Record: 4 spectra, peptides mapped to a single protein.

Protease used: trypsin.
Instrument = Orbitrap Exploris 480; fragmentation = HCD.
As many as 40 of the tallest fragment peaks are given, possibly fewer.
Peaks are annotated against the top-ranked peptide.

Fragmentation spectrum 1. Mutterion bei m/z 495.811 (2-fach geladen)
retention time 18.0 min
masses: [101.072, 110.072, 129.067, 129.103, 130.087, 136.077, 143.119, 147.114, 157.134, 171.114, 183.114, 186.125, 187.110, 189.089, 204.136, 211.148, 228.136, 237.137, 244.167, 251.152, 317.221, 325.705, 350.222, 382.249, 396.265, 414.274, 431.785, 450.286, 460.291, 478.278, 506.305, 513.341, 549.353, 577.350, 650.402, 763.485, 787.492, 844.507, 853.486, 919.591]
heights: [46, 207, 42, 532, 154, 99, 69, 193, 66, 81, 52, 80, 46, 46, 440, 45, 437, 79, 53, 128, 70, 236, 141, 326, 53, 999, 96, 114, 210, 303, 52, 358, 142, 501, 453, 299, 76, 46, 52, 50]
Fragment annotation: 147.11 y1; 204.14 y2; 317.22 y3; 414.27 y4; 513.34 y5; 650.40 y6; 325.71 y6(2+); 763.49 y7; 382.25 y7(2+); 431.79 y8(2+); 919.59 y9; 460.29 y9(2+); 129.07 b2; 228.14 b3; 478.28 b5; 577.35 b6; 787.49 b8; 844.51 b9; 129.10 y1-H2O; 130.09 y1-NH3; 186.13 y2-H2O; 187.11 y2-NH3; 396.27 y4-H2O; 101.07 a2; 450.29 a5; 549.35 a6; 143.12 int(LG-CO); 171.11 int(LG); 237.14 int(HV); 251.15 int(LH); 350.22 int(VLH); 110.07 imm(H)
Best candidate: AGVLHVPLGK, 99%

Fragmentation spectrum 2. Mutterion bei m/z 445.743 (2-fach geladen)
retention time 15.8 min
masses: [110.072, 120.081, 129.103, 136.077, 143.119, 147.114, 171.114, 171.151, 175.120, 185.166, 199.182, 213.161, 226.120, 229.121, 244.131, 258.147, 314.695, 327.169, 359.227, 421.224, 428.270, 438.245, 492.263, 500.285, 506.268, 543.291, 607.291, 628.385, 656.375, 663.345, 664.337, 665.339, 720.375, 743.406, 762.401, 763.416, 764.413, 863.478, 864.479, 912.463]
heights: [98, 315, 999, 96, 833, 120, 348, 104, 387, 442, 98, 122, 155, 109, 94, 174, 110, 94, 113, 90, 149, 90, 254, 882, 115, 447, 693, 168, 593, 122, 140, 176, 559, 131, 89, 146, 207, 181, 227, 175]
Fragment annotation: 175.12 y1; 421.22 y3; 492.26 y4; 607.29 y5; 720.38 y6; 171.11 b2; 543.29 y5-CH4SO; 656.38 y6-CH4SO; 143.12 a2
Best candidate: AVIDAVM[Oxidation]R, 99%

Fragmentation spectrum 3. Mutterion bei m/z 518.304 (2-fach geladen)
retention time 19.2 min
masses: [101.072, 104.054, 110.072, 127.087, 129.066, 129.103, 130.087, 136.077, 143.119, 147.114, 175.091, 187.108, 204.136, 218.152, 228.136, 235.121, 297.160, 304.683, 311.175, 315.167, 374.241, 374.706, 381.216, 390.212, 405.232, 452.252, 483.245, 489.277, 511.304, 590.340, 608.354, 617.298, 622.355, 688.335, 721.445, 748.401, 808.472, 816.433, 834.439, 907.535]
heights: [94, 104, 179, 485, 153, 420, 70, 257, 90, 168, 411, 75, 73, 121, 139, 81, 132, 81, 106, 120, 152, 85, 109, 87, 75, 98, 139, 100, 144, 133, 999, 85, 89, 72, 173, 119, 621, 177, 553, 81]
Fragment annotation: 147.11 y1; 204.14 y2; 374.24 y4; 511.30 y5; 608.35 y6; 304.68 y6(2+); 721.45 y7; 808.47 y8; 907.54 y9; 129.07 b2; 228.14 b3; 315.17 b4; 129.10 y1-H2O; 130.09 y1-NH3; 187.11 y2-NH3; 297.16 b4-H2O; 101.07 a2; 235.12 int(PH); 110.07 imm(H)
Best candidate: GAVSLPHGLGK, 99%

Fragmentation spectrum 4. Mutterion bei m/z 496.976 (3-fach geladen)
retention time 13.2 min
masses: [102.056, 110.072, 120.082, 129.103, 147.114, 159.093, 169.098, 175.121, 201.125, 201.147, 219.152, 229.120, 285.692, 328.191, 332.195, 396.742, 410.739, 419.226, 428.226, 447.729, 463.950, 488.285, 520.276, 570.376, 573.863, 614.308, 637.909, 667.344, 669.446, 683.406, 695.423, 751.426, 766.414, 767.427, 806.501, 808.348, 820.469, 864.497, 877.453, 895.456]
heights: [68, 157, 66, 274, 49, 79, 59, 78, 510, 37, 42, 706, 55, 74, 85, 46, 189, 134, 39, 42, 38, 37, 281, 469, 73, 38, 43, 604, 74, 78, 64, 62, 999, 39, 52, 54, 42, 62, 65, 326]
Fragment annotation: 175.12 y1; 570.38 y5; 285.69 y5(2+); 669.45 y6; 806.50 y7; 573.86 y11(2+); 637.91 y12(2+); 695.42 y13(2+); 463.95 y13(3+); 683.41 b7; 820.47 b8; 410.74 b8(2+); 110.07 imm(H)
Best candidate: VDKAGVLHVPLGKR, 99%
Further peaks fit a co-eluting peptide: VEVFTSGQK/2 at m/z 497.77, with 147.11 y1; 229.12 b2; 328.19 b3; 332.20 y3; 419.23 y4; 520.28 y5; 667.34 y6; 766.41 y7; 895.46 y8

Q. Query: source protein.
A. Large ribosomal subunit protein uL1 (rplA, A0A4P6HIM8, Solidesulfovibrio carbinolicus).

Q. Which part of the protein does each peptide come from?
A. GAVSLPHGLGK (61-71), VDKAGVLHVPLGKR (165-178), AGVLHVPLGK (168-177), AVIDAVMR (191-198).

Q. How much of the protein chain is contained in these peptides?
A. 33 out of 235 residues (14%).